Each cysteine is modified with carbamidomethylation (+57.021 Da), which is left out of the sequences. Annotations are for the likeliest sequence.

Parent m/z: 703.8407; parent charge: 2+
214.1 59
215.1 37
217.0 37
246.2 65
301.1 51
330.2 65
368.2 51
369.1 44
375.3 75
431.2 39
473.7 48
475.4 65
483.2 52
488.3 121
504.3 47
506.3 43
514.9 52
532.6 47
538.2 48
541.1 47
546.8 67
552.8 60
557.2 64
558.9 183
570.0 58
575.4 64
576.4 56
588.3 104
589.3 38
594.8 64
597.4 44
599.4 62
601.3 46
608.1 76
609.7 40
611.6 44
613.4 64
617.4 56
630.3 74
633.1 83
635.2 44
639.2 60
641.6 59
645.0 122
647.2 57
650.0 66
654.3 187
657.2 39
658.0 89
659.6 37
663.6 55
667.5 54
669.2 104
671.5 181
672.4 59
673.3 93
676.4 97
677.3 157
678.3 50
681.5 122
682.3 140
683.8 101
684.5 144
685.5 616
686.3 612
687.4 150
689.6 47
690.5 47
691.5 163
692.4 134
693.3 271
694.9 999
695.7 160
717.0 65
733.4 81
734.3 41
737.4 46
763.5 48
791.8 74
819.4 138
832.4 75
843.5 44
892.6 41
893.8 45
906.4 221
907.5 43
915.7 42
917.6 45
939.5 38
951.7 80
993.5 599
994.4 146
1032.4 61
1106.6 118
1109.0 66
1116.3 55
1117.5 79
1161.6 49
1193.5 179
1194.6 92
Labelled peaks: 246.2: y2, 375.3: y3, 488.3: y4, 575.4: y5, 819.4: y7, 906.4: y8, 993.5: y9, 1106.6: y10, 1193.5: y11, 654.3: y12^2, 214.1: b2, 301.1: b3, 588.3: b6, 832.4: b8, 1032.4: b10, 1161.6: b11, 694.9: prec-18^2, 589.3: b6+i, 907.5: y8+i, 994.4: y9+i, 1194.6: y11+i
Rank 1: VNSLSSDESLEAR
Assignment confidence: very high, 98%
Lower-ranked matches: -
Chemical formula: C56H95N17O25 | Calculated mass: 1405.6685 Da | Precursor error: -1.2 ppm | Explained intensity: 34% | Protein: CS domain-containing protein (KP509_26G050300, A0A8T2RNF3) | Protein positions: 62-74 | Taxon: Ceratopteris richardii | Precursor neutral mass: 1405.667 Da | Residues the ladder does not order: D7-E8, A12-R13

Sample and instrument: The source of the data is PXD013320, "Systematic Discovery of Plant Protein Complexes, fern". The sample material stems from Ceratopteris richardii. Sample details: run type: fraction series; material: frond extract; extract: native extract, size exclusion chromatography. The peptides result from digestion with trypsin. The spectra were recorded on Orbitrap Fusion. Fragments were measured at unit resolution, so match them within 0.5 m/z.